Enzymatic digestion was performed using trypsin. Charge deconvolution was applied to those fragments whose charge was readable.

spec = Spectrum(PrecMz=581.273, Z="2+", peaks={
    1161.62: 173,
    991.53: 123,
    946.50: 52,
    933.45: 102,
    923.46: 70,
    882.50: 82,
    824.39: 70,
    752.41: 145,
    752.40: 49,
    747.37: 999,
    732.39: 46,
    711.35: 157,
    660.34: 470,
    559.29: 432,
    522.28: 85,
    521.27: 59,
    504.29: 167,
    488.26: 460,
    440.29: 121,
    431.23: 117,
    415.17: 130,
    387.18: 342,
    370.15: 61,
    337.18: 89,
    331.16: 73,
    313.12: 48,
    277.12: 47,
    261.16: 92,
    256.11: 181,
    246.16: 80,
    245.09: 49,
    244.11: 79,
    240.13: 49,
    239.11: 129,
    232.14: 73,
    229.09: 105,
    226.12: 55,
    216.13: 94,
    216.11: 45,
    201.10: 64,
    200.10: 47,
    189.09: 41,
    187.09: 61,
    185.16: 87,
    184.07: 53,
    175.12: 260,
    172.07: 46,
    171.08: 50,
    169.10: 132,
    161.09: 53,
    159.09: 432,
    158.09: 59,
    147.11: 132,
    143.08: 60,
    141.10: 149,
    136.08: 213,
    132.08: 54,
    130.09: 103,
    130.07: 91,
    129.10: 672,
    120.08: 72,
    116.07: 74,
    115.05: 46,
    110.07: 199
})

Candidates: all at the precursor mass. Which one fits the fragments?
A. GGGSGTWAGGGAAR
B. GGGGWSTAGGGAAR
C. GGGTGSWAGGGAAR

Option B.

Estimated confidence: 99%
Fragment matches: y1 +R (175.12), y2 +A (246.16), y5 +GGA (431.23), y6 +G (488.26), y7 +A (559.29), y8 +T (660.34), y9 +S (747.37), y10 +W (933.45), b2 +GG (115.05), b3 +G (172.07), b4 +G (229.09), b5 +W (415.17), y1-NH3 (158.09), a4 (201.10), a5 (387.18), int AA (143.08), int ST-CO (161.09), int ST-H2O (171.08), int ST (189.09), int GAA (200.10), int GW-CO (216.11), int GW (244.11), immonium W (159.09)